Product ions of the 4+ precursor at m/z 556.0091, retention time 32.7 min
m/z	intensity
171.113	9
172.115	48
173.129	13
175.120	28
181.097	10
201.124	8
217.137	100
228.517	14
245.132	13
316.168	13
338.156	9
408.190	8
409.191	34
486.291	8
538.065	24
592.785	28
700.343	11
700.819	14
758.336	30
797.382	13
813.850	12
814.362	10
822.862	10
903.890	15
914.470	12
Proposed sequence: MIAVYQDTDGWRDHVGSDR, probability 90%
PTMs: none
Formula: C94H141N29O32S
Error: +2.5 ppm
Matched intensity: 53%
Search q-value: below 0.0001
From protein: TonB-dependent receptor (CCNA_01585, A0A0H3C7T0)
Taxon: Caulobacter vibrioides
Measured neutral mass: 2220.007 Da
Order taken from the database: M1-I2, Y5-Q6, T8-D9, G10-D18
Assigned peaks:
175.120  y1+
592.785  y10++
700.819  y12++
758.336  y13++
903.890  y15++
245.132  b2+
316.168  b3+
813.850  y14-NH3++
217.137  a2+
171.113  AV internal

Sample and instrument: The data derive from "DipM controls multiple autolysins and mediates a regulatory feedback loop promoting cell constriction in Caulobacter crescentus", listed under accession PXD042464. Sample origin: Caulobacter vibrioides. Conditions of this sample: strain: NA1000 derivative; material: cells; extract: anti-FLAG co-immunoprecipitation after formaldehyde crosslinking. Cleaved with trypsin. The instrument in this experiment was Q Exactive Plus; ions were fragmented by HCD.